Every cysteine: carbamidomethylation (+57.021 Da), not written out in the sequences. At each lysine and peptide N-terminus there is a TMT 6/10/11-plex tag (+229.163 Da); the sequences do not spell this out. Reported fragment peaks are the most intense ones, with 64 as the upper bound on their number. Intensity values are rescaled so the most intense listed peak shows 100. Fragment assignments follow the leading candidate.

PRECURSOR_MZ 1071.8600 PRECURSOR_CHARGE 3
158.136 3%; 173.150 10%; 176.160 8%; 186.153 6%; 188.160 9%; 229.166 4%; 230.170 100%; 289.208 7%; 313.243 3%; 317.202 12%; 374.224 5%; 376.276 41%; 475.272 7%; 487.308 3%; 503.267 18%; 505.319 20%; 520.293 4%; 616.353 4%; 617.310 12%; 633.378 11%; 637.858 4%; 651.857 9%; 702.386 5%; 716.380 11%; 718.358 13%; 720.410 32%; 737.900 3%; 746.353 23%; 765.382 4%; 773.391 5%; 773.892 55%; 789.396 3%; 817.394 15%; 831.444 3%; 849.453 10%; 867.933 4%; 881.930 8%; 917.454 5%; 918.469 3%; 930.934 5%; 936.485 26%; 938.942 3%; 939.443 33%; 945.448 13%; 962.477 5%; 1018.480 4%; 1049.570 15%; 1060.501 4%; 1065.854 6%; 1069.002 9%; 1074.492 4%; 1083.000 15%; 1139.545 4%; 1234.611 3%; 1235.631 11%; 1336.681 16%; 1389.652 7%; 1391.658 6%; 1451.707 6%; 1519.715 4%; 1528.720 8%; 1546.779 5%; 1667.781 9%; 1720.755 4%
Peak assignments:
* 376.28 = y1 +K
* 505.32 = y2 +E
* 633.38 = y3 +Q
* 720.41 = y4 +S
* 849.45 = y5 +E
* 936.49 = y6 +S
* 1049.57 = y7 +L
* 1235.63 = y9 +GE
* 1336.68 = y10 +T
* 1451.71 = y11 +D
* 1667.78 = y13 +SE
* 1234.61 = y18++
* 317.20 = b1 +S
* 374.22 = b2 +G
* 503.27 = b3 +E
* 617.31 = b4 +N
* 746.35 = b5 +E
* 817.39 = b6 +A
* 945.45 = b7 +Q
* 651.86 = b8++ +K
* 716.38 = b9++ +E
* 1546.78 = b10 +D
* 773.89 = b10++
* 881.93 = b12++ +SE
* 939.44 = b13++ +D
* 1018.48 = b15++ +TG
* 1083.00 = b16++ +E
* 1139.55 = b17++ +L
* 487.31 = y2-H2O
* 616.35 = y3-NH3
* 831.44 = y5-H2O
* 918.47 = y6-H2O
* 765.38 = b10-NH3++
* 930.93 = b13-NH3++
* 1074.49 = b16-NH3++
* 289.21 = a1
* 475.27 = a3
* 718.36 = a5
* 789.40 = a6
* 917.45 = a7
* 1065.85 = prec-H2O+++
* 230.17 = tag ion
Top candidate: SGENEAQKEDSEDTGELSESQEK 99%
Molecular formula: C122[13C]12H216N31[15N]3O56
Theoretical neutral mass: 3212.5413 Da
Intensity explained: 84%
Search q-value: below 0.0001
Protein match: SH3 domain-binding glutamic acid-rich protein (Sh3bgr, Q9WUZ7)
Organism: Mus musculus
Measured neutral mass: 3212.558 Da
Order not fixed by the main ion series: S11-E12

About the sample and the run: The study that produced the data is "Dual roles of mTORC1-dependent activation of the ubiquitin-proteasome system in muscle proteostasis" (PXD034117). The analysed material came from Mus musculus. Gastrocnemius or tibialis anterior lysed in SDC, trypsin digested, TMT 10-plex labeled, high-pH fractionated into 12 fractions; nanoLC (EASY-nLC 1000, C18, 90 min gradient) on Q Exactive HF, HCD. Experimental condition: material: skeletal muscle. The protein sample was treated with trypsin for digestion. Instrument used: Q Exactive HF.